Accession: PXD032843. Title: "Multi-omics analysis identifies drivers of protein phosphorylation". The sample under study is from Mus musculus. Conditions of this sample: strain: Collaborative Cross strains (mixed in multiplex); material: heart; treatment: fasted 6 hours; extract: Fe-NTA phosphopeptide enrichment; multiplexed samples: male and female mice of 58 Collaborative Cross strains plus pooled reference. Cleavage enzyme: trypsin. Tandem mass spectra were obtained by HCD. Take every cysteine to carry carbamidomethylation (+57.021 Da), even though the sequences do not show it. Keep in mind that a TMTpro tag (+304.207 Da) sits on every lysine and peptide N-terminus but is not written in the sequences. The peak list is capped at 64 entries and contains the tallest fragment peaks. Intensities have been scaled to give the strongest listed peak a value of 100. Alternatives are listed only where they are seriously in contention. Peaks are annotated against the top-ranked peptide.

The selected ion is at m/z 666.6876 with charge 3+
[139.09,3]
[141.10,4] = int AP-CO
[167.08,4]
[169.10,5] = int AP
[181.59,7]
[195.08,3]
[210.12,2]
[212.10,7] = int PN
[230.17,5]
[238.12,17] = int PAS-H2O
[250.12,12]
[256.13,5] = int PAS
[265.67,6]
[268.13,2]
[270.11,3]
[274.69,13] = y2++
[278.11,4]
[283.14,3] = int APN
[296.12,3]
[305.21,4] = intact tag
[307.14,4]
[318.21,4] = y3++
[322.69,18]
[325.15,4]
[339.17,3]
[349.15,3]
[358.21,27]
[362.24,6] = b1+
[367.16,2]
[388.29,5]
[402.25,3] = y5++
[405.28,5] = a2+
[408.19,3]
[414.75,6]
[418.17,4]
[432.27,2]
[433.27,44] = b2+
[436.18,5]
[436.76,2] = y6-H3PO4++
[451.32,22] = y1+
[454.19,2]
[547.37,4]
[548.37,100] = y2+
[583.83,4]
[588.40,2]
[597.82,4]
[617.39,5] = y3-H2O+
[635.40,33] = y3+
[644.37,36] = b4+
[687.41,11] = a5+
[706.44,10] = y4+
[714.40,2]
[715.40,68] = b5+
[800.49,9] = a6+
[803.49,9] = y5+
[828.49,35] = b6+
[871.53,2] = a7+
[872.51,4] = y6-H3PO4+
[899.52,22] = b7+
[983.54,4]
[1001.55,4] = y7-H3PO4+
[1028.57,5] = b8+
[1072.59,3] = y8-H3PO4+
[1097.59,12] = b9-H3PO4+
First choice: GAPNALAES[+79.9663]PASPK (confidence 99%)
Modifications: phosphorylation on S9; Calculated mass: 1997.0480 Da; Explained intensity: 75%; Bonds covered: 12 of 13; Measured neutral mass: 1997.041 Da